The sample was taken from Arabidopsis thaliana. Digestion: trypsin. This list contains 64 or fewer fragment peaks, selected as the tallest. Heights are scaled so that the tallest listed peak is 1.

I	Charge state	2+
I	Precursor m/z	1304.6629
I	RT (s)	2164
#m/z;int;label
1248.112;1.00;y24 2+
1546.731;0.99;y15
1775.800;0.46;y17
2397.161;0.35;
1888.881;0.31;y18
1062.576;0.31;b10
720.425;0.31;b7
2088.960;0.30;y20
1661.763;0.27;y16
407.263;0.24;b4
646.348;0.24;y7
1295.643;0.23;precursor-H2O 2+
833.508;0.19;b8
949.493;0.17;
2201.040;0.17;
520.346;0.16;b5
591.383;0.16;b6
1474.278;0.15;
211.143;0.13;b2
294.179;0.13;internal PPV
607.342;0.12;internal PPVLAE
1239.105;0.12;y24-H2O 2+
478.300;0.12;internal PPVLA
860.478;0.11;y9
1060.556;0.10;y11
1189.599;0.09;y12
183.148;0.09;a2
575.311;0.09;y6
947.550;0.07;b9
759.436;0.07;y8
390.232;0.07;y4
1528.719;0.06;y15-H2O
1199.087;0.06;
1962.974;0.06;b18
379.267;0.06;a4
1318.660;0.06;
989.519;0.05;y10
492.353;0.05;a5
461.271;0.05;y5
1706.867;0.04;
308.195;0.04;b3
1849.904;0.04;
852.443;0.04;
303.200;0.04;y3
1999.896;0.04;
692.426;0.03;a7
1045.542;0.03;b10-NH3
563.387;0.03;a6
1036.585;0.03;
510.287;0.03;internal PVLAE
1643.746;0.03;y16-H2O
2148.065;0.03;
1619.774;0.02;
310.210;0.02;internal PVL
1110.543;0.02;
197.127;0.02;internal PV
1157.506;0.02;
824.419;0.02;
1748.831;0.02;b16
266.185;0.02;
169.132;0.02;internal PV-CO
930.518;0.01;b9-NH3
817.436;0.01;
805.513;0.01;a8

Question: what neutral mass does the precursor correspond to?
2607.311 Da, the result of (m/z minus 1.00728) times 2.

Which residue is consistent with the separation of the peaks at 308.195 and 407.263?
The peaks are 99.068 apart, matching valine (V) with residue mass 99.068.

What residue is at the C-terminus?
Lysine (K).

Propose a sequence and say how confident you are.
1. IPPVLAELNDPMEEAETIANASGVK: 99%

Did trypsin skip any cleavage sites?
No site was missed.

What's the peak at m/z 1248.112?
m/z 1248.112 represents y24 2+, namely the last 24 residues (PPVLAELNDPMEEAETIANASGVK), charge 2+.

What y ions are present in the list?
y3, y4, y5, y6, y7, y8, y9, y10, y11, y12, y15, y16, y17, y18, y20 and y24.